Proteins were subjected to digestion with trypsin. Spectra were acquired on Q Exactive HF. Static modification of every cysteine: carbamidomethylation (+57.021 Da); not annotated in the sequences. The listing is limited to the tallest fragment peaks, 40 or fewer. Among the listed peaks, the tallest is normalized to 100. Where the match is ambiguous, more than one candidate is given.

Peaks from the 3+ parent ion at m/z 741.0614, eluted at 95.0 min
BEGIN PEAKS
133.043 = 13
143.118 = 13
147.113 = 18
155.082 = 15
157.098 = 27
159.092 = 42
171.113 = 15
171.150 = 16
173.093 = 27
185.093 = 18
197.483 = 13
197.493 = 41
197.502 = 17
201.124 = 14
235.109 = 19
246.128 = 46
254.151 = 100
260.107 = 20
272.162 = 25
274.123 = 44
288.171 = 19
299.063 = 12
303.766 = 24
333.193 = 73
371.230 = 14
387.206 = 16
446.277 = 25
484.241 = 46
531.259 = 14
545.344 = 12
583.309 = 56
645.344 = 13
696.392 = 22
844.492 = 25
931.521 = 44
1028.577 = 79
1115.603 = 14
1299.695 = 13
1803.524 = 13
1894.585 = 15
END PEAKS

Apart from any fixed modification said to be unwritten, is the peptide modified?
None to report.

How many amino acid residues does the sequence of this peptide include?
The peptide has 20 residues.

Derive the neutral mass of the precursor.
2220.162 Da, i.e. (m/z − 1.00728) × 3.

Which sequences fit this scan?
1. ATVVCLISDFSPSGLEVIWK | 99%

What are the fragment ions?
147.113 (y_1) | 333.193 (y_2) | 446.277 (y_3) | 545.344 (y_4) | 844.492 (y_7) | 931.521 (y_8) | 1028.577 (y_9) | 1115.603 (y_10) | 173.093 (b_2) | 272.162 (b_3) | 371.230 (b_4) | 531.259 (b_5) | 155.082 (b_2-H2O) | 254.151 (b_3-H2O) | 143.118 (internal GL-CO) | 157.098 (internal SP-CO) | 171.113 (internal GL) | 185.093 (internal SP) | 201.124 (internal TV) | 235.109 (internal FS) | 246.128 (internal CL-CO) | 260.107 (internal VC) | 274.123 (internal CL) | 387.206 (internal CLI) | 484.241 (internal PSGLE) | 583.309 (internal PSGLEV) | 133.043 (immonium C(cam)) | 159.092 (immonium W)

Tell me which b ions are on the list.
b2, b3, b4 and b5.

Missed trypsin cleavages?
Missed sites: 0.

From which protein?
Immmunoglobulin lambda light chain variable region (IGL, A0A0A1E6N5), residues 155 to 174; it is shared, with other genes numbering 7.

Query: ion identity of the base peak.
The ion observed at m/z 254.151 is b_3-H2O. It represents the first 3 residues (ATV), charge 1+ after loss of water.